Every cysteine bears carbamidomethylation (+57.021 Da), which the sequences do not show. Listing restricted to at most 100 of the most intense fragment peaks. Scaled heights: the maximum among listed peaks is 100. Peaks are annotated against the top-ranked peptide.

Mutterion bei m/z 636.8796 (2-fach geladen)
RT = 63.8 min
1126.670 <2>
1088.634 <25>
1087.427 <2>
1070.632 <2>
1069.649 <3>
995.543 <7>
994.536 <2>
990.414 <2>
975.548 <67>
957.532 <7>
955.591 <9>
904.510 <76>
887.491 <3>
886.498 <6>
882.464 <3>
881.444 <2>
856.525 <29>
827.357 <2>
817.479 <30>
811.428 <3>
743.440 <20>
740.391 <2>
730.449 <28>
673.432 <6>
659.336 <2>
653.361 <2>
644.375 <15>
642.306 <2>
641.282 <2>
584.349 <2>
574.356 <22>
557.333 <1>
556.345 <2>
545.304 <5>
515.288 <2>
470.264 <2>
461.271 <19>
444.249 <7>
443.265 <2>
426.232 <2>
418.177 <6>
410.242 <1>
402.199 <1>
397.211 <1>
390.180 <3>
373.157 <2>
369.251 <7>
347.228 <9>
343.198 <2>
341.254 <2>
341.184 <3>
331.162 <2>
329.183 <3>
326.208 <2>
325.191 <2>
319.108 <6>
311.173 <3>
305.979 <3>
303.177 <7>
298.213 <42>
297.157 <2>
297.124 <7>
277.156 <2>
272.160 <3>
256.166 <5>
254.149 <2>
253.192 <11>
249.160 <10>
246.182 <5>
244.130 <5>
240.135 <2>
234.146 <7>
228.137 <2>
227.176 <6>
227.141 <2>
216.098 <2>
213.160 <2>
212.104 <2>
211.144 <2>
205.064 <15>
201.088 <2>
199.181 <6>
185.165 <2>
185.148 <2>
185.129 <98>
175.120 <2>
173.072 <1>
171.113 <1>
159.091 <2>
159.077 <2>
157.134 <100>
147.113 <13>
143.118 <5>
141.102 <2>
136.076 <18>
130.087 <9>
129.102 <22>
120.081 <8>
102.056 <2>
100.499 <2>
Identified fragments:
y1: 147.113
y2: 246.182
y3: 347.228
y4: 461.271
y5: 574.356
y7: 730.449
y8: 817.479
y9: 904.510
y10: 975.548
y11: 1088.634
b2: 185.129
b3: 298.213
b4: 369.251
y1-H2O: 129.102
y1-NH3: 130.087
y4-H2O: 443.265
y4-NH3: 444.249
y5-H2O: 556.345
y5-NH3: 557.333
y9-H2O: 886.498
y9-NH3: 887.491
y10-H2O: 957.532
a2: 157.134
a4: 341.254
int(AS): 159.077
int(VL-CO): 185.165
int(LL-CO): 199.181
int(VL): 213.160
int(NT): 216.098
int(LL): 227.176
int(LN): 228.137
int(SGV): 244.130
int(LAS-H2O): 254.149
int(LAS): 272.160
int(LNT-H2O): 311.173
int(LNT): 329.183
int(SSGV): 331.162
Peptide: ALLASSGVLNTVK
How sure: 0.99
PTMs: none; Theoretical neutral mass: 1271.7449 Da; Backbone bonds with an ion: 10 of 12; From protein: Dihydrolipoyl dehydrogenase (CD630_07230, Q189R5); Location: 48-60; Order not fixed by the main ion series: A1-L2, G7-V8
Looks chimeric with: M[Oxidation]GNVLVVIEQR [z=2] - y1 175.120, b2 205.064, y2 303.177, b3 319.108, b4 418.177, y4 545.304, y5 644.375, y6 743.440, y7 856.525, y8 955.591

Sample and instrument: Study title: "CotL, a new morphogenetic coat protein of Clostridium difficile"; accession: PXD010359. Taxonomy: Clostridioides difficile 630. The sample: strain: 630; material: spores; extract: total spore proteins, urea 8 M. Protease used: trypsin. Measured on Q Exactive HF (HCD).